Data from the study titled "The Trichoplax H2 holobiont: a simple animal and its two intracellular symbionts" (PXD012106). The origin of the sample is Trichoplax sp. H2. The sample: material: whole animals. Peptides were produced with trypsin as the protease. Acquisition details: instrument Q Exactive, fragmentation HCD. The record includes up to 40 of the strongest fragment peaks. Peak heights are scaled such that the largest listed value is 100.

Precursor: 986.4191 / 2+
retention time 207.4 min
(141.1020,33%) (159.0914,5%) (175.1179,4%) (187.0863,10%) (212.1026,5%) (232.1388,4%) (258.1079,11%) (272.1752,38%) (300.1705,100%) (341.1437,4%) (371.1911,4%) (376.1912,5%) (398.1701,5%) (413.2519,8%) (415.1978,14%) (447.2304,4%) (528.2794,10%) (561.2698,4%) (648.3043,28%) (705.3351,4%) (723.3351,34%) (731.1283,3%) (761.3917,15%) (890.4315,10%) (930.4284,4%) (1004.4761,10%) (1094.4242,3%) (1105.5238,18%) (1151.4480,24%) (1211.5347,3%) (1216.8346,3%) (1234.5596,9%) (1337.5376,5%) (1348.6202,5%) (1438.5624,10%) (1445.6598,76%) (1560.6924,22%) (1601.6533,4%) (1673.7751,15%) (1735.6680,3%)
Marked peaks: y1 175.1179, y2 232.1388, y6 705.3351, y9 1094.4242, y10 1151.4480, y11 1337.5376, y12 1438.5624, y13 1601.6533, b3 258.1079, b4 371.1911, W immonium 159.0914
Rank 1: AGEIYTWGC[Carbamidomethyl]NDEC[Carbamidomethyl]ALGR (prob. 0.90)
PTMs: carbamidomethylation on C9 and carbamidomethylation on C13
Chemical formula: C82H122N24O29S2
Calculated monoisotopic mass: 1970.8251 Da
Intensity explained: 13%
Protein: RCC1-like domain-containing protein (TRIADDRAFT_58118, B3S0X4)
Residues whose order the peaks leave open: A1-E3, C9-D11, E12-L15
Probable co-eluting peptide: IWLDPNETNEISNANSR, 2+, precursor 986.97. Ions: b2 300.1705, y3 376.1912, b3 413.2519, y4 447.2304, b4 528.2794, y5 561.2698, y6 648.3043, y7 761.3917, y8 890.4315, y9 1004.4761, y10 1105.5238, y11 1234.5596, y13 1445.6598, y15 1673.7751